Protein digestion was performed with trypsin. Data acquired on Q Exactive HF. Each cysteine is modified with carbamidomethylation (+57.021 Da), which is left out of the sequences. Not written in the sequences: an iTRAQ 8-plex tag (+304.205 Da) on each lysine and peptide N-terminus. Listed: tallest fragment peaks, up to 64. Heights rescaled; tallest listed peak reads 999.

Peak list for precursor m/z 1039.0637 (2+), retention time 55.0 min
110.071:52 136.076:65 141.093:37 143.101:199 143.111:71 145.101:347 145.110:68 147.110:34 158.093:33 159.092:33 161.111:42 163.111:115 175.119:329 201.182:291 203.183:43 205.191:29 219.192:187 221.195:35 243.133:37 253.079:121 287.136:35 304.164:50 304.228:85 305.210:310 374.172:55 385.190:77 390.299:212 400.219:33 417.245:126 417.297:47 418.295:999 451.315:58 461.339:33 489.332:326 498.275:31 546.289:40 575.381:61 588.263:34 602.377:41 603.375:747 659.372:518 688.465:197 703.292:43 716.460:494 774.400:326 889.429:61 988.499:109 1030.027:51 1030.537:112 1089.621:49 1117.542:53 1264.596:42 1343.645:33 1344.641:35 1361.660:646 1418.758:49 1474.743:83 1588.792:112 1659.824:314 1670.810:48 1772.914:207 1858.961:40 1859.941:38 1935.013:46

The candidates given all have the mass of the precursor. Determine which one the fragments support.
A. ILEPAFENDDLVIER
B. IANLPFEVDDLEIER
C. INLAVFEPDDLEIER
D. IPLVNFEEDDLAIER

Candidate B, IANLPFEVDDLEIER. Matches (b and y ions) = 5 for A, 20 for B, 12 for C and 5 for D.

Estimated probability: 0.99
Peak assignments:
y1-NH3: 158.093
y1: 175.119
int LE: 243.133
y2-NH3: 287.136
y2: 304.164
int PFE: 374.172
a1: 390.299
y3-NH3: 400.219
y3: 417.245
b1: 418.295
a2: 461.339
b2: 489.332
y4: 546.289
a3: 575.381
int PFEVD: 588.263
b3: 603.375
y5: 659.372
a4: 688.465
int PFEVDD: 703.292
b4: 716.460
y6: 774.400
y7: 889.429
y8: 988.499
prec-NH3++: 1030.537
b7: 1089.621
y9: 1117.542
y10: 1264.596
y11-H2O: 1343.645
y11-NH3: 1344.641
y11: 1361.660
b10: 1418.758
y12: 1474.743
y13: 1588.792
y14: 1659.824